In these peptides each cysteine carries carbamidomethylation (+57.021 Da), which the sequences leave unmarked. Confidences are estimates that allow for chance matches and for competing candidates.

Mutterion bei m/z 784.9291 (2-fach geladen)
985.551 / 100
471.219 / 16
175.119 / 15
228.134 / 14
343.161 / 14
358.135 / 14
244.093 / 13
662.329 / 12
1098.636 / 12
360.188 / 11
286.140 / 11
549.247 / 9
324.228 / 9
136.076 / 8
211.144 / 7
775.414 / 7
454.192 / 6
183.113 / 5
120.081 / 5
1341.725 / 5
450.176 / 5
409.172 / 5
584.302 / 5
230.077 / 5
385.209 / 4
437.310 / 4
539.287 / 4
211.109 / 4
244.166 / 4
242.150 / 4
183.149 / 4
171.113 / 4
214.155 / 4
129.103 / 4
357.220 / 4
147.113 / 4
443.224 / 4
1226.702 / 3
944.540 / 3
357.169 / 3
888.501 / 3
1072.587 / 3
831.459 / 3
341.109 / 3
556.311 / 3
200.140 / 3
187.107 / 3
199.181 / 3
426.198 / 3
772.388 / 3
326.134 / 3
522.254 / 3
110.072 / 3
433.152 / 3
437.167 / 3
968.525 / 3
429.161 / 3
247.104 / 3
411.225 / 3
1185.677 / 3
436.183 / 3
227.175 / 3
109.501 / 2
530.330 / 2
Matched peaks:
175.119,y1 +R
450.176,y3 +CD
549.247,y4 +V
662.329,y5 +I
775.414,y6 +I
888.501,y7 +L
985.551,y8 +P
1098.636,y9 +L
1226.702,y10 +Q
1341.725,y11 +D
228.134,b2 +LN
343.161,b3 +D
471.219,b4 +Q
584.302,b5 +L
433.152,y3-17
968.525,y8-17
211.109,b2-17
326.134,b3-17
454.192,b4-17
200.140,a2
443.224,a4
556.311,a5
183.149,int. LP-28
199.181,int. LI-28
211.144,int. LP
214.155,int. QL-28
227.175,int. LI
230.077,int. ND
242.150,int. QL
244.093,int. DQ
324.228,int. LPL
358.135,int. NDQ
437.310,int. LPLI
Best candidate: LNDQLPLIIVCDR
Est. probability: 99%
Molecular formula: C68H117N19O21S; Theoretical neutral mass: 1567.8392 Da; Backbone bonds with an ion: 10 of 12; Taxon: Caenorhabditis elegans; Neutral mass: 1567.844 Da
Likely also present: GLDVIQLETAAGAAIK (2+), giving y1 147.113, b2 171.113, b3 286.140, b4 385.209, y6 530.330, y9 831.459, y10 944.540, y12 1185.677

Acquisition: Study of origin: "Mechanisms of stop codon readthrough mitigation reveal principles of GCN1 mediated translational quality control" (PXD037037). Species listed for the study: Caenorhabditis elegans and Homo sapiens. The digest was prepared with trypsin. Fragmentation by HCD; spectra measured on Q Exactive HF.